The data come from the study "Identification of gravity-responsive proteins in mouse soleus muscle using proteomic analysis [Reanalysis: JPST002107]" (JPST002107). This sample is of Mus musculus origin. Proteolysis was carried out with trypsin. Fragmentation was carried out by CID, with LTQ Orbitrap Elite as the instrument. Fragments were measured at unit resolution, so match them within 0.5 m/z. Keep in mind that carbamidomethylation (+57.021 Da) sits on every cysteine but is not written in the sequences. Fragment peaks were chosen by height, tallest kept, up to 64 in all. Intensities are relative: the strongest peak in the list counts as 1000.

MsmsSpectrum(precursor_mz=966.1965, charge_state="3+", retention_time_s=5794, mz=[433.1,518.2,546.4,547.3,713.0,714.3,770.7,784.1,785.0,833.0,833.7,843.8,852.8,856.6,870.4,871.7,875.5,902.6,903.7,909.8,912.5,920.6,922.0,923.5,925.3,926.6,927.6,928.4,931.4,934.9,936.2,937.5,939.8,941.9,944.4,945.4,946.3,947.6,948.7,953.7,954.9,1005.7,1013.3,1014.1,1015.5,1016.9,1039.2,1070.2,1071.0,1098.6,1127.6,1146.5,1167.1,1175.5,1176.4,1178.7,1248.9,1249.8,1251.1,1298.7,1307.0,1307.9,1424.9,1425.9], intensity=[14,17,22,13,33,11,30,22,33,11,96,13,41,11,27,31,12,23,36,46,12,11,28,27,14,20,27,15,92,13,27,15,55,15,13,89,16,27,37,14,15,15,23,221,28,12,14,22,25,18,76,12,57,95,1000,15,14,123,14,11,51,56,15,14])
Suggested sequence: LGLDFPNLPYLIDGSHKITQSN[Deamidated]AILR [15%]; LGLDFPN[Deamidated]LPYLIDGSHKITQSNAILR [15%]; LGLDFPNLPYLIDGSHKITQSNAILR isolated at M+1 [10%]; LGLDFPNLPYLIDGSHKITQ[Deamidated]SNAILR [10%]
Labelled peaks (best match): 546.4 b5 | 833.7 y22+++ | 870.4 b8 | 1014.1 y18++ | 1167.1 y21-H2O++ | 1176.4 y21++ | 1249.8 y22++